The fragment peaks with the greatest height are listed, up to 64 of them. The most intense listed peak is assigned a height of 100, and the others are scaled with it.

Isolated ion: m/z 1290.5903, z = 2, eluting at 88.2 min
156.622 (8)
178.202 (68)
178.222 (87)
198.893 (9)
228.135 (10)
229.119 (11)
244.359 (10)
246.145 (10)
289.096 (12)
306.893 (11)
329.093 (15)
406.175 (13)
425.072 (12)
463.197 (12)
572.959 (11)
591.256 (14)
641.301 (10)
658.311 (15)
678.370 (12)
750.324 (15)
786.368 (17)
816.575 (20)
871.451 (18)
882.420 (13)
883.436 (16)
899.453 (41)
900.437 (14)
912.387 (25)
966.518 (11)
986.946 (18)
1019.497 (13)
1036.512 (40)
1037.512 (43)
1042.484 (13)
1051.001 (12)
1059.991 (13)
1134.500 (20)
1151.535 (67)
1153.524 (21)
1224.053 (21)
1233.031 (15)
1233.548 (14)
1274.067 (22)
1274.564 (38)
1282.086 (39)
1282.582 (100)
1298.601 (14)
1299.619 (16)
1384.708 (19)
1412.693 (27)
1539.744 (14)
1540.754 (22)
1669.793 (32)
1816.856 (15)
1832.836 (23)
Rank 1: QRAAC(cam)AQLHDFLQEYGTQGC(cam)QV 98%
Mods: carbamidomethylation on C5 and carbamidomethylation on C20
Calculated monoisotopic mass: 2579.1645 Da
Error: +0.6 ppm
Explained intensity: 46%
Neutral mass: 2579.166 Da
Assigned peaks: 246.145 = y2, 406.175 = y3, 463.197 = y4, 591.256 = y5, 912.387 = y8, 1282.582 = y11, 658.311 = b6, 786.368 = b7, 899.453 = b8, 1036.512 = b9, 1151.535 = b10, 1298.601 = b11, 1539.744 = b13, 228.135 = y2-H2O, 229.119 = y2-NH3, 882.420 = b8-NH3, 986.946 = b17-NH3++, 871.451 = a8, 1282.086 = precursor-NH3++, 289.096 = int(C(cam)Q), 1037.512 = b9 isotope, 1540.754 = b13 isotope

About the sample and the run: The sample was sourced from Macaca mulatta. The sample: material: depleted plasma; health: cortical injury of primary motor cortex; time: 14 days after injury (before second infusion). Protein digestion was performed with trypsin. The peptide ions were fragmented by HCD; the mass spectrometer was Orbitrap Fusion Lumos.